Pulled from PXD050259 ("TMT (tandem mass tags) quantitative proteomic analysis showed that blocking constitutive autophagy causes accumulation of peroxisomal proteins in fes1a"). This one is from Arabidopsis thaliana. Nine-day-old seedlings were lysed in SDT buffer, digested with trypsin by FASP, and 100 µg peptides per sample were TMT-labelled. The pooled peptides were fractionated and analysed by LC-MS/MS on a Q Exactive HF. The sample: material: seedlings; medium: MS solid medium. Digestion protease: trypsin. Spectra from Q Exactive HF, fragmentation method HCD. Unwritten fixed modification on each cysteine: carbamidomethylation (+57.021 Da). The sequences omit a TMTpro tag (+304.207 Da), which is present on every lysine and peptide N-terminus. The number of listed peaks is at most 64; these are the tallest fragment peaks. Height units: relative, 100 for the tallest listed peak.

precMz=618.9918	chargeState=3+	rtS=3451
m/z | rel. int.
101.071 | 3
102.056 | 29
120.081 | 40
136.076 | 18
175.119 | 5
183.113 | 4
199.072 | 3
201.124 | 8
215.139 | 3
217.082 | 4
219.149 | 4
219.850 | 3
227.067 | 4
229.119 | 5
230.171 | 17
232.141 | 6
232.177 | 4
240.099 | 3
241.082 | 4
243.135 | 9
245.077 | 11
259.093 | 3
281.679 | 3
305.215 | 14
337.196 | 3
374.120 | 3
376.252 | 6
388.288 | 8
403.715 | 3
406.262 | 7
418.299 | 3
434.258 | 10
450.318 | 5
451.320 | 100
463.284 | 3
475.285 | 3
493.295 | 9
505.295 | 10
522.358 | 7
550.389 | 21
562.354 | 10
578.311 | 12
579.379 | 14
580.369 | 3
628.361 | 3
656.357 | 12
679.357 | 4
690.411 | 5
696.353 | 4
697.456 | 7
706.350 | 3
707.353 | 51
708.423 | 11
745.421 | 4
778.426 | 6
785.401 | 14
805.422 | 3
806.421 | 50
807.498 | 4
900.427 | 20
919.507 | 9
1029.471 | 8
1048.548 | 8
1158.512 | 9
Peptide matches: {"TSYEDEEFVK": "99%"}
Modifications: only the fixed ones
Chemical formula: C71[13C]14H129N13[15N]4O28
Theoretical neutral mass: 1853.9544 Da
Mass error: -0.4 ppm
Cleavages seen: 9 of 9
Measured neutral mass: 1853.954 Da
Residues the ladder does not order: none
Ion assignments: 102.056 = imm(E) | 120.081 = imm(F) | 136.076 = imm(Y) | 305.215 = tag ion | 374.120 = EDE internal | 406.262 = b1 | 451.320 = y1 | 475.285 = b2-H2O | 493.295 = b2 | 550.389 = y2 | 628.361 = a3 | 656.357 = b3 | 697.456 = y3 | 785.401 = b4 | 900.427 = b5 | 1029.471 = b6 | 1158.512 = b7
Likely interfering peptide: ASDEVLEVEQK, charge 3, m/z 619.02; its peaks: 463.284 = b2 | 578.311 = b3 | 579.379 = y2 | 707.353 = b4 | 708.423 = y3 | 806.421 = b5 | 919.507 = b6 | 1048.548 = b7